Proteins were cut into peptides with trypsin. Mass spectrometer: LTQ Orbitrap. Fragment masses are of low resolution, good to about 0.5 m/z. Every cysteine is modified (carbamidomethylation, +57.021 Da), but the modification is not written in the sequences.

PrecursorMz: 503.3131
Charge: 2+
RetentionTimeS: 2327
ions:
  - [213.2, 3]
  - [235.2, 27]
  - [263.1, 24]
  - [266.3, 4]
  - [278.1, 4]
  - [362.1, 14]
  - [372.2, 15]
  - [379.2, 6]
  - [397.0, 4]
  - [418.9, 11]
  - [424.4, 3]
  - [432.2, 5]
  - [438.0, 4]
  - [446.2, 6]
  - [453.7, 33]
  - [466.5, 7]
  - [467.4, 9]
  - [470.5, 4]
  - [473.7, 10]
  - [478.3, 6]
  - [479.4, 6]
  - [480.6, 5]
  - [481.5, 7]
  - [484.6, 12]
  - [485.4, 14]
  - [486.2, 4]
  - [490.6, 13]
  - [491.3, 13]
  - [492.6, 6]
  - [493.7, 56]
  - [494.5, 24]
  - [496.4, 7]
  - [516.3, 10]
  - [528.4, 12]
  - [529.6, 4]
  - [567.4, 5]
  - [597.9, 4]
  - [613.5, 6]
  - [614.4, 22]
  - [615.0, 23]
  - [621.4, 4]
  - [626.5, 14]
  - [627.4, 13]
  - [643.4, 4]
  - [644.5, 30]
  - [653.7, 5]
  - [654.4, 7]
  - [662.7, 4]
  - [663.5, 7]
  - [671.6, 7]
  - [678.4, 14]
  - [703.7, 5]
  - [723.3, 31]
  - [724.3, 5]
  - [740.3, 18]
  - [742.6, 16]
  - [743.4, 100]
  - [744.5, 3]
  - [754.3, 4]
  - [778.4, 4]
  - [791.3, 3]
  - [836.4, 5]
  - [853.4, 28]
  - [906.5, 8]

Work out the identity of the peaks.
266.3: y2+ +LK[Label:13C(6)]
379.2: y3+ +L
516.3: y4+ +H
644.5: y5+ +Q
743.4: y6+ +V
372.2: y6++
906.5: y7+ +Y
453.7: y7++
263.1: b2+ +VY
362.1: b3+ +V
740.3: b6+ +QHL
853.4: b7+ +L
723.3: b6-NH3+
836.4: b7-NH3+
235.2: a2+
724.3: b6-NH3+ isotope
744.5: y6+ isotope

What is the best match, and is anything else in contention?
VYVQHLLK[Label:13C(6)] [0.99]